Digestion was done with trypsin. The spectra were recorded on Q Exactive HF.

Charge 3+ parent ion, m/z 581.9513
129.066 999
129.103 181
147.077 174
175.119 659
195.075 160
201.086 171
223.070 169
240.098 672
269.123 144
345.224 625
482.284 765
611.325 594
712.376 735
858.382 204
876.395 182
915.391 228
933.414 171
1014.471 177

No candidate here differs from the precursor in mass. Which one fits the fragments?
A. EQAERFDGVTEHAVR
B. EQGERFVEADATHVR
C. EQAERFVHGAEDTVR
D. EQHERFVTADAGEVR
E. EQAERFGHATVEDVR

Answer: A
b and y ions with a match: 7 for A, 1 for B, 1 for C, 1 for D and 1 for E.

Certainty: 0.99
Explained peaks: y1 175.119; int AE 201.086; b2-H2O 240.098; y3 345.224; y4 482.284; y5 611.325; y6 712.376; b7-H2O 858.382; b7 876.395; b8-H2O 915.391; b8 933.414; b9-H2O 1014.471